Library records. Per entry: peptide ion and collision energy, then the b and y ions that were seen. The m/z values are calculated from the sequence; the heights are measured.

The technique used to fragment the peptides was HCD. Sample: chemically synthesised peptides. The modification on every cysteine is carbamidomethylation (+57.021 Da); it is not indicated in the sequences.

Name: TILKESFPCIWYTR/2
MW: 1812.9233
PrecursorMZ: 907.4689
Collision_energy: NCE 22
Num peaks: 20
175.119 46 y1
215.139 201 b2
276.167 49 y2
328.223 166 b3
439.230 100 y3
456.318 131 b4
585.361 360 b5
625.309 139 y4
672.393 189 b6
743.861 450 y11++
800.403 756 y12++
819.461 521 b7
995.477 999 y7
1142.545 285 y8
1189.629 109 b10
1229.577 507 y9
1358.620 577 y10
1486.715 144 y11
1538.771 67 b12
1599.799 64 y12

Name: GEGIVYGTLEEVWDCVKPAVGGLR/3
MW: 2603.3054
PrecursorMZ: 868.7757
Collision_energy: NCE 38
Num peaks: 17
175.119 268 y1
187.071 315 b2
244.093 649 b3
357.177 174 b4
402.246 192 y4
669.404 999 y7
679.356 196 y12++
728.890 123 y13++
793.411 125 y14++
797.499 257 y8
896.568 195 y9
993.509 168 y18++
1056.598 317 y10
1171.625 326 y11
1357.704 580 y12
1456.773 130 y13
1585.816 144 y14

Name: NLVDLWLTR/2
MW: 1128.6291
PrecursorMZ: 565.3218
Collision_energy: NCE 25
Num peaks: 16
175.119 22 y1
228.134 445 b2
276.167 61 y2
327.203 237 b3
389.251 74 y3
442.230 47 b4
451.758 18 y7++
508.300 27 y8++
555.314 22 b5
575.330 200 y4
688.414 144 y5
741.393 14 b6
803.441 773 y6
854.477 9 b7
902.509 999 y7
1015.594 11 y8

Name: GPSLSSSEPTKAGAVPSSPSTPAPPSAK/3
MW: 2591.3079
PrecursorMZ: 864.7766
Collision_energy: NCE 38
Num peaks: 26
147.113 50 y1
155.081 161 b2
218.150 27 y2
242.114 196 b3
305.182 40 y3
334.192 27 y7++
355.198 24 b4
384.716 18 y8++
402.235 104 y4
442.230 25 b5
476.759 20 y10++
499.287 999 y5
570.325 25 y6
667.377 270 y7
745.336 34 b8
768.425 42 y8
855.457 42 y9
952.510 149 y10
1039.542 26 y11
1126.574 48 y12
1142.569 20 b12
1199.590 30 b13
1223.608 110 b27++
1223.627 110 y13
1270.627 43 b14
1369.696 34 b15

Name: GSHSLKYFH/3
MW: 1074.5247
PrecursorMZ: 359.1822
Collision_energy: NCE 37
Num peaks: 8
145.061 19 b2
156.077 999 y1
282.120 92 b3
303.145 204 y2
369.152 75 b4
466.208 79 y3
594.303 32 y4
794.420 9 y6

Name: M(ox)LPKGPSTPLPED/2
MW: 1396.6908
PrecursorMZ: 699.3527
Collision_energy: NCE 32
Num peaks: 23
134.045 3 y1
261.127 47 b2
263.087 53 y2
358.180 11 b3
360.140 999 y3
414.718 6 b8++
463.244 18 b9++
473.224 14 y4
486.274 7 b4
519.786 7 b10++
543.296 16 b5
568.313 123 b11++
569.293 30 y11++
570.277 44 y5
671.325 5 y6
727.381 5 b7
828.428 67 b8
855.409 4 y8
912.431 10 y9
925.481 4 b9
1038.565 248 b10
1040.526 5 y10
1137.579 82 y11

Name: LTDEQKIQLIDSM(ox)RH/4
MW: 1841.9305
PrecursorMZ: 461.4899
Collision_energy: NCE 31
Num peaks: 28
156.077 999 y1
215.139 168 b2
273.626 135 y4++
312.178 27 y2
331.140 99 y5++
339.171 23 y8+++
387.682 67 y6++
444.224 107 y7++
459.209 26 b4
459.213 26 y3
478.756 48 b8++
505.265 33 y12+++
508.253 46 y8++
543.607 182 y13+++
546.245 216 y4
564.795 64 y9++
577.289 152 y14+++
628.843 130 y10++
661.272 572 y5
692.870 80 b12++
692.872 80 y11++
715.362 51 b6
757.393 90 y12++
774.356 239 y6
814.907 66 y13++
887.440 78 y7
956.505 77 b8
1015.499 56 y8

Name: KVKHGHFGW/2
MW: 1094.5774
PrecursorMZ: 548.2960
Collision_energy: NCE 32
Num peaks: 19
205.097 485 y1
228.171 251 b2
262.119 409 y2
344.206 71 b6++
356.266 191 b3
409.187 144 y3
417.740 510 b7++
434.714 227 y7++
446.251 402 b8++
484.248 147 y8++
493.325 101 b4
546.246 252 y4
550.346 57 b5
603.267 409 y5
687.405 279 b6
740.326 748 y6
834.473 72 b7
868.421 999 y7
967.490 377 y8

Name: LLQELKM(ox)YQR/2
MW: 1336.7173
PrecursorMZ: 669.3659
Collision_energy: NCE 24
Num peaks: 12
175.119 153 y1
227.175 93 b2
355.234 89 b3
484.277 367 b4
556.282 999 y8++
597.361 325 b5
612.824 499 y9++
613.276 456 y4
741.371 487 y5
854.455 392 y6
983.498 486 y7
1111.556 145 y8

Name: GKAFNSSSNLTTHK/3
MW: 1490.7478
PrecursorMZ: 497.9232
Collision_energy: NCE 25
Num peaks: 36
147.113 93 y1
186.124 514 b2
243.637 51 y4++
257.161 89 b3
259.640 10 b5++
284.172 102 y2
300.179 85 y5++
303.156 76 b6++
346.672 29 b7++
357.201 114 y6++
385.219 172 y3
390.188 16 b8++
400.717 164 y7++
404.229 85 b4
444.233 84 y8++
447.209 45 b9++
486.267 999 y4
487.749 115 y9++
503.751 79 b10++
518.272 70 b5
544.770 196 y10++
554.275 35 b11++
599.351 270 y5
605.304 119 b6
618.304 290 y11++
653.823 969 y12++
673.328 52 b13++
692.336 80 b7
713.394 212 y6
779.368 60 b8
800.426 219 y7
887.458 65 y8
893.411 176 b9
974.490 49 y9
1006.495 17 b10
1088.533 36 y10